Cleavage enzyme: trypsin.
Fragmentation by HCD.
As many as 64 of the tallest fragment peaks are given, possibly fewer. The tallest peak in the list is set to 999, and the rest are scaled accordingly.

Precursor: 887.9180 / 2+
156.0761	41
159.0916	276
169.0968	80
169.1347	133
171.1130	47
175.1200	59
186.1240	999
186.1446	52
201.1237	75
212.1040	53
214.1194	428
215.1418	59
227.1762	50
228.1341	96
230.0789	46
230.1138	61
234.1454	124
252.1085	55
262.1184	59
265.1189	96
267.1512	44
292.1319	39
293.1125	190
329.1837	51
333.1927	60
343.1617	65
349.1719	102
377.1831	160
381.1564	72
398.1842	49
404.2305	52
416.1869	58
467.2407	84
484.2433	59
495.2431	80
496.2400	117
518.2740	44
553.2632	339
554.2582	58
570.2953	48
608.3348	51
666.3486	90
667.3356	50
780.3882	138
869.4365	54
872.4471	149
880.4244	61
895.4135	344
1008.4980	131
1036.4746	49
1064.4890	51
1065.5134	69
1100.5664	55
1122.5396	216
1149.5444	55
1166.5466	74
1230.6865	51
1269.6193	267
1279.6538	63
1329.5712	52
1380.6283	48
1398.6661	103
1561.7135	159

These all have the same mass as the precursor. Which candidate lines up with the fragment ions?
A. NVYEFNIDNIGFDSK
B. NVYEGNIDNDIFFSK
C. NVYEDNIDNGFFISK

NVYEFNIDNIGFDSK, choice A. Per candidate, the matched b and y ions number 15 for A, 6 for B and 6 for C.

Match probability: 99%
Annotation:
int. IG 171.1130
a2+ 186.1240
b2+ 214.1194
int. NI 228.1341
int. DN 230.0789
y2+ 234.1454
int. FN 262.1184
int. YE-CO 265.1189
int. YE 293.1125
int. NID 343.1617
y3+ 349.1719
b3+ 377.1831
y4+ 496.2400
y5+ 553.2632
y6+ 666.3486
y7+ 780.3882
b7+ 880.4244
y8+ 895.4135
y9+ 1008.4980
y10+ 1122.5396
y11+ 1269.6193
y12-H2O+ 1380.6283
y12+ 1398.6661
y13+ 1561.7135